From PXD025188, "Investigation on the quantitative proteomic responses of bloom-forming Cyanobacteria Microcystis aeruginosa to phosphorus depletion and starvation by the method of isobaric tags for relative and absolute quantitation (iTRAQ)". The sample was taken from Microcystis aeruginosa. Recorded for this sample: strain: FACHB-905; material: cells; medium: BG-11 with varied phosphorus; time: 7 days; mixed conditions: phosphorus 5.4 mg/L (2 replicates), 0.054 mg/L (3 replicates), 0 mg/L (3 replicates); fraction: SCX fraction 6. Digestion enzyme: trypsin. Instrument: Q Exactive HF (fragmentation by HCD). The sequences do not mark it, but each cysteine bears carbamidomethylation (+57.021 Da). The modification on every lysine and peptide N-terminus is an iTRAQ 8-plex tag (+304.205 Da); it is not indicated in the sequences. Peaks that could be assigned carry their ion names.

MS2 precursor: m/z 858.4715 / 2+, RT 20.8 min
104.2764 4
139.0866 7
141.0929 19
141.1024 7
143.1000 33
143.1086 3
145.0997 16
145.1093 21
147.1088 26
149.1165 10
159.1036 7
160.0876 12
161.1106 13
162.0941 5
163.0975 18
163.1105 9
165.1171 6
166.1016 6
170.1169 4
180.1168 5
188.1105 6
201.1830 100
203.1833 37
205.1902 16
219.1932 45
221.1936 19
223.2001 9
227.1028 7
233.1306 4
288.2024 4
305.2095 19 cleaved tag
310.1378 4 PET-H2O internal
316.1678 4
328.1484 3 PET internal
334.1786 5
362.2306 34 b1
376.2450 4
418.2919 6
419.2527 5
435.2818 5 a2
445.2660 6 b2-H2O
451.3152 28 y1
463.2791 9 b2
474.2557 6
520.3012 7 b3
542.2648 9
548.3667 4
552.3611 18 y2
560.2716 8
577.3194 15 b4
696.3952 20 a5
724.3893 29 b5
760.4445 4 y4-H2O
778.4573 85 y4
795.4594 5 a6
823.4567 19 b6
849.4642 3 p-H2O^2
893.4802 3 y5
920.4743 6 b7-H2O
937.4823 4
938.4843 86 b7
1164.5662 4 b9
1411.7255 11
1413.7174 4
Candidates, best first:
* GTGGFVDPETK (99%)
Formula: C62[13C]14H122N18[15N]2O24
Calculated monoisotopic mass: 1714.9351 Da
Precursor mass error: -3.9 ppm
Explained intensity: 43%
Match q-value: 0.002
From protein: Peptidyl-prolyl cis-trans isomerase (ppiB, B0JTK1)
Precursor neutral mass: 1714.928 Da
Order taken from the database: P8-E9